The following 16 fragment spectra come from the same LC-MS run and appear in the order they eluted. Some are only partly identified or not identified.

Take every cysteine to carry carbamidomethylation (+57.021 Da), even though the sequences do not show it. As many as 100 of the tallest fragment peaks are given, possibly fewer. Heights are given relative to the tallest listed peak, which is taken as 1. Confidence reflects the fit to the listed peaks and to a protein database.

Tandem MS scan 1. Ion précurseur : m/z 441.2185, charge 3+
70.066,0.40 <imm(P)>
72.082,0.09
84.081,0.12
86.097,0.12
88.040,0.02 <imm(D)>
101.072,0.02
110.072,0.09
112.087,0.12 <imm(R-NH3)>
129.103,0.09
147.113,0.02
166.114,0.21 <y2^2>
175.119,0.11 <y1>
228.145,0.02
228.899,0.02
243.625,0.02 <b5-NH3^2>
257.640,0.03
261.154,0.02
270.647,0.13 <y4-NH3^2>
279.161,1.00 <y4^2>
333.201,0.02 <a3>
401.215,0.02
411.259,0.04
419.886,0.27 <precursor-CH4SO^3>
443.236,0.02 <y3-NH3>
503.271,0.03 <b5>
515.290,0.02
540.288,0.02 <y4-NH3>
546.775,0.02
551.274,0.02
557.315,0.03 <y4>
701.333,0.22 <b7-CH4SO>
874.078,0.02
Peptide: RGFAAM(ox)DPERR (confidence 90%)
Modified residues: oxidation on M6 | Cleavages seen: 4 of 10 | Source protein: General stress protein GsiB (CCNA_01236, A0A0H3C7G4) | Residues whose order the peaks leave open: R1-A5, M6-D7, P8-E9

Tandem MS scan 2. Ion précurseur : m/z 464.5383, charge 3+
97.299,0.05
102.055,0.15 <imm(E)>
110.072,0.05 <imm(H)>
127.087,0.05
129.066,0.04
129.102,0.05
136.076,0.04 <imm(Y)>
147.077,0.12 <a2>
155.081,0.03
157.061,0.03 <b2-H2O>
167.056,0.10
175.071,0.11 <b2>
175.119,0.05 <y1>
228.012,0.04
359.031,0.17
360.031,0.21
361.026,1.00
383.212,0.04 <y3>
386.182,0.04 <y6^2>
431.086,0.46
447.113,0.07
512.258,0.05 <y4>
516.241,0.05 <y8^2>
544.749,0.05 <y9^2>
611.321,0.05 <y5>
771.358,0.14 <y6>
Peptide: SSEGPYCVEHAR (confidence 99%)
Modified residues: only the fixed ones | Cleavages seen: 8 of 11 | Source protein: Cell cycle regulatory protein GcrA (gcrA, A0A0H3C9J4) | Residues whose order the peaks leave open: P5-Y6, H10-A11

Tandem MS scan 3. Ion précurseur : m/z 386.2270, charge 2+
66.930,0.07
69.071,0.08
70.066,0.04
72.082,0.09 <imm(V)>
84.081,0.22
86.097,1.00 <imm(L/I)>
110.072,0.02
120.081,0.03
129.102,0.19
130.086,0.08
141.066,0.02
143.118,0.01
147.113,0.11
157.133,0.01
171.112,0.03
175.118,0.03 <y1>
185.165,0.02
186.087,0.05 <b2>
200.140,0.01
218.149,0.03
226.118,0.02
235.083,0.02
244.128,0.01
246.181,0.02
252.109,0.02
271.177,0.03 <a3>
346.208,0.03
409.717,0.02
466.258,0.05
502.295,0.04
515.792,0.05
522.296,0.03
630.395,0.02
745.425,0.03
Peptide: NAIVGAAR (confidence 75%) or none of these (confidence 25%)

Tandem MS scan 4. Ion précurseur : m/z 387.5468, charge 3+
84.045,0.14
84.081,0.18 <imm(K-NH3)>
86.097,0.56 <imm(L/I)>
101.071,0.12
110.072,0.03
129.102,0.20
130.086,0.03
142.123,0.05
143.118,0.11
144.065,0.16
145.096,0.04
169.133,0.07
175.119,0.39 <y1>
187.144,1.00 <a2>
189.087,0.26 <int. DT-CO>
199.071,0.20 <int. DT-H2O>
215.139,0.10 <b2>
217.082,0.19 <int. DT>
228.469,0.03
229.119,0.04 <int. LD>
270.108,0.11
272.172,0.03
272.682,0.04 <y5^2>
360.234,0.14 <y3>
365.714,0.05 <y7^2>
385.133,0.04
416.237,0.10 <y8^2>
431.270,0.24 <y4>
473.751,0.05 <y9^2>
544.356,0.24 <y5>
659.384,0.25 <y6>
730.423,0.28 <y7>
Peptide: TLDTADLAGKR (confidence 99%)
Modified residues: none | Cleavages seen: 8 of 10 | Source protein: Phosphoglycerate kinase (pgk, B8H4J9) | Residues whose order the peaks leave open: T1-L2, G9-K10

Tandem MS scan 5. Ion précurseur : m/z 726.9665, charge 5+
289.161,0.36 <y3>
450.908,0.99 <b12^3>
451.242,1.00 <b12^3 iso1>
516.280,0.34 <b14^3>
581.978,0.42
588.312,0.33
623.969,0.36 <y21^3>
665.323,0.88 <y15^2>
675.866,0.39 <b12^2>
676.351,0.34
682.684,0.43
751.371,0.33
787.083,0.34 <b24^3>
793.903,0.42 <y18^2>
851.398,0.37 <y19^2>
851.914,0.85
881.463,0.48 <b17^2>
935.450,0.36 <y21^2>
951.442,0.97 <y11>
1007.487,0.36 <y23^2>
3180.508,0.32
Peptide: RFHRPLRGSGADVPASGPADSGLGLAHPGHAGAGDGGR (confidence 90%)
Modified residues: none | Cleavages seen: 10 of 37 | Source protein: Holdfast synthesis protein HfsA (hfsA, A0A0H3CCB5) | Residues whose order the peaks leave open: R1-D12, V13-P14, S16-G17, P18-A19, S21-L23, L25-H27, P28-D35, G36-R38

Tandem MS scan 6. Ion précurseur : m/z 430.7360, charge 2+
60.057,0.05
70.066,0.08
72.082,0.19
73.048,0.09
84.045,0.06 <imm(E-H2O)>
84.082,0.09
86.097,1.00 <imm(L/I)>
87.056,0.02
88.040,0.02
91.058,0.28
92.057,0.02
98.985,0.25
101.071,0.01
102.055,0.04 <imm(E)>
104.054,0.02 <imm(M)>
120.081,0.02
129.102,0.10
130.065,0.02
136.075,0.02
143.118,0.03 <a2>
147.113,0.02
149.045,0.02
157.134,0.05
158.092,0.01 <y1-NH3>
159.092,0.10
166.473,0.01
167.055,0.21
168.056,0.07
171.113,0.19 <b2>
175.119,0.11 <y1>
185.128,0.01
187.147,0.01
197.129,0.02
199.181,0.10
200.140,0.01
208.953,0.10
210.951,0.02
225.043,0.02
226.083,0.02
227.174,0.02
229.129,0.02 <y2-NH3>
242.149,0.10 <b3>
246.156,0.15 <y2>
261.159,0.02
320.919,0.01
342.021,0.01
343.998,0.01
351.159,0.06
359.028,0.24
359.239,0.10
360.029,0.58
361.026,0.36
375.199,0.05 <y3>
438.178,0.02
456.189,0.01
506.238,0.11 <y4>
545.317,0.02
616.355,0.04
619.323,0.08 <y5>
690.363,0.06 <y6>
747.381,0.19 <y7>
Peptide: LGALMEAR (confidence 99%)
Modified residues: none | Cleavages seen: 7 of 7 | Source protein: Transketolase (CCNA_03735, A0A0H3CFS6) | Residues whose order the peaks leave open: none

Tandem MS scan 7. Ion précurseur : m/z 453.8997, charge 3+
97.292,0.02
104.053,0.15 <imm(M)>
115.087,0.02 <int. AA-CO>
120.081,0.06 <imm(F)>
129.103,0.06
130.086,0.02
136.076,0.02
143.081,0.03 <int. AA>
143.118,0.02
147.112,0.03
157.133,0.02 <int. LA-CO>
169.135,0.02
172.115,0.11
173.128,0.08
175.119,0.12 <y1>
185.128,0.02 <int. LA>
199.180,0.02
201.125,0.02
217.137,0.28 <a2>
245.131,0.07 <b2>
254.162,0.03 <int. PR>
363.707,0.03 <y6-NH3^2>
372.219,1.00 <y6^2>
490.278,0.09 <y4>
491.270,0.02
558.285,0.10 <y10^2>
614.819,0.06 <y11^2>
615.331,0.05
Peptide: MLAADDPRPAFR (confidence 90%)
Modified residues: none | Cleavages seen: 5 of 11 | Source protein: Poly(A) polymerase/tRNA-nucleotidyltransferase (CCNA_00413, A0A0H3C6S6) | Residues whose order the peaks leave open: A3-D6, P7-R8, P9-F11

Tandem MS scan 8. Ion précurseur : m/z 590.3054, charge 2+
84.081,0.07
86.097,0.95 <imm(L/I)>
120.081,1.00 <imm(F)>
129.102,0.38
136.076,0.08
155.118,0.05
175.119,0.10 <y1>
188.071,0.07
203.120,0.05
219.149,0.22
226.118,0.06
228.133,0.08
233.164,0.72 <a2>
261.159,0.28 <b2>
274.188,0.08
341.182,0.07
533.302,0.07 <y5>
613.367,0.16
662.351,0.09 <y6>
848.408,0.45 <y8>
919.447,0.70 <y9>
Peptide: LFAGEEALSSR (confidence 99%)
Modified residues: none | Cleavages seen: 5 of 10 | Source protein: Bifunctional glutamine synthetase adenylyltransferase/adenylyl-removing enzyme (glnE, Q9A4S7) | Residues whose order the peaks leave open: L1-F2, G4-E5, A7-S10

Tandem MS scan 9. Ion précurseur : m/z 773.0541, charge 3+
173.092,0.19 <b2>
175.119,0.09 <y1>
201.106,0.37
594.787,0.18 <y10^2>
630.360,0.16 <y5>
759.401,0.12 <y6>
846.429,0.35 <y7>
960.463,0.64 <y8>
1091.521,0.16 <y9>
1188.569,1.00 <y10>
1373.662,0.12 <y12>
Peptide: TADNKTLTVNAPMNSEELVNR (confidence 90%)
Modified residues: none | Cleavages seen: 9 of 20 | Source protein: ATP-dependent zinc metalloprotease FtsH (ftsH, B8H444) | Residues whose order the peaks leave open: T1-A2, D3-V9, N10-A11, E17-N20

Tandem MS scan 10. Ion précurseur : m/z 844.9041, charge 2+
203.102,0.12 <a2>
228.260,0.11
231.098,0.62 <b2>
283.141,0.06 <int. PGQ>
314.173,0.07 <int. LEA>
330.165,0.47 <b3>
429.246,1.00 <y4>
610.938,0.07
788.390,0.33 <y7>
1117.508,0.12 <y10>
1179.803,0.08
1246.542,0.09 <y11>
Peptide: TEVLEAEEPFDPGQK (confidence 90%)
Modified residues: none | Cleavages seen: 6 of 14 | Source protein: Adenylosuccinate lyase (CCNA_02572, A0A0H3CCG5) | Residues whose order the peaks leave open: T1-E2, A6-E8, P9-D11, P12-K15

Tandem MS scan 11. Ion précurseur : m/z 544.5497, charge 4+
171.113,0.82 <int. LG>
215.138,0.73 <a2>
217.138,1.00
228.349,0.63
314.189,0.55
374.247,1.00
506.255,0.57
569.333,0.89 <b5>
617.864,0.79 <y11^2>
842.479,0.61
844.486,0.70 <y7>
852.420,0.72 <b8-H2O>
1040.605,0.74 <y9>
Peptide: EILGREDGAPPPVDLALERK (confidence 60%) or none of these (confidence 40%)

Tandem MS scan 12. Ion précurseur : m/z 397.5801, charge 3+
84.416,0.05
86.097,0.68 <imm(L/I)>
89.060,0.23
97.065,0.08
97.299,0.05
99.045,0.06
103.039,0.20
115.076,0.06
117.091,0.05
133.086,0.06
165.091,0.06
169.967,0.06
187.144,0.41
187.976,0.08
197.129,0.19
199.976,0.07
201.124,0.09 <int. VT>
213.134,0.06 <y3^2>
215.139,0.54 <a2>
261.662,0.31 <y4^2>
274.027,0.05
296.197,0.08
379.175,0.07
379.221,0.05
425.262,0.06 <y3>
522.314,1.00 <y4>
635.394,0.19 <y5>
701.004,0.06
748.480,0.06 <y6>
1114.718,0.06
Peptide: ELVTLIPHLR (confidence 90%)
Modified residues: none | Cleavages seen: 4 of 9 | Source protein: RNA polymerase EcfG family sigma factor sigT (sigT, A0A0H3CDS0) | Residues whose order the peaks leave open: E1-T4, H8-R10

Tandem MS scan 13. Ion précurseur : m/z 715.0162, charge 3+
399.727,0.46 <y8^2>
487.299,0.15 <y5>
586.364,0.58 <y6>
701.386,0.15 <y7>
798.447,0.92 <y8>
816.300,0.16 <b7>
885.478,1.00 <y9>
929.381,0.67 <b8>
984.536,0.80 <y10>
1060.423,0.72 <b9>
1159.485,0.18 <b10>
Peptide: HYPMGDDLMVVSPDVGGVVR (confidence 90%)
Modified residues: none | Cleavages seen: 9 of 19 | Source protein: Ribose-phosphate pyrophosphokinase (prs, B8GZV1) | Residues whose order the peaks leave open: H1-D7, G16-R20

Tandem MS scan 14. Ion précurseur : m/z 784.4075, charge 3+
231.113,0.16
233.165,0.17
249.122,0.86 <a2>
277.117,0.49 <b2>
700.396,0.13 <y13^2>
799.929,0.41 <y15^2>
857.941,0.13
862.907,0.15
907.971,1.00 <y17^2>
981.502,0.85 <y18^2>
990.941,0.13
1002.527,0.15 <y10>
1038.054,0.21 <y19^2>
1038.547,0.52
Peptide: EFLFTDAQLRQPVTSLSGGER (confidence 90%)
Modified residues: none | Cleavages seen: 6 of 20 | Source protein: ATP-binding protein Uup (uup, Q45978) | Residues whose order the peaks leave open: E1-F2, T5-D6, A7-Q8, L9-Q11, P12-R21

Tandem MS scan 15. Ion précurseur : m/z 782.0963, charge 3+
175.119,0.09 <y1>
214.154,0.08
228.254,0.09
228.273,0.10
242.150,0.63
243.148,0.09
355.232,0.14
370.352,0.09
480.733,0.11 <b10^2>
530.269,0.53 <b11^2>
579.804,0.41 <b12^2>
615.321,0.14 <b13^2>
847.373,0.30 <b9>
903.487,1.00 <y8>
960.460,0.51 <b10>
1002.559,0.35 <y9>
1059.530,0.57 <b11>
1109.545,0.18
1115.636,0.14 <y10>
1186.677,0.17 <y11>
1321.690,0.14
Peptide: KGDTATSGEIVVALVGEEATLKR (confidence 90%)
Modified residues: none | Cleavages seen: 8 of 22 | Source protein: LexA repressor (lexA, Q9A724) | Residues whose order the peaks leave open: K1-E9, G16-K22

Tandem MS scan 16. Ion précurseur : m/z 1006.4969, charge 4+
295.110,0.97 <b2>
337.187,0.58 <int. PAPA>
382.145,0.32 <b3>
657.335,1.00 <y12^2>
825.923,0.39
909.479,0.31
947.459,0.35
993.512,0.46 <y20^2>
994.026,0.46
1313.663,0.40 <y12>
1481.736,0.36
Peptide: M(ox)FSPFAYVRPEDAAAAPAEPAPAPAPAPPSDDSLADLKR (confidence 60%) or none of these (confidence 40%)

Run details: The sample is from Caulobacter vibrioides. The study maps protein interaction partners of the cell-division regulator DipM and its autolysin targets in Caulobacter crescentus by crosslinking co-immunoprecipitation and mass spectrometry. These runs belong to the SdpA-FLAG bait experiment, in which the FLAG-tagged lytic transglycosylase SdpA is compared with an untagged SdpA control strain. The sample: strain: NA1000 derivative; material: cells; extract: anti-FLAG co-immunoprecipitation after formaldehyde crosslinking. The protease used was trypsin. For these measurements the instrument was Q Exactive Plus and fragmentation was done by HCD.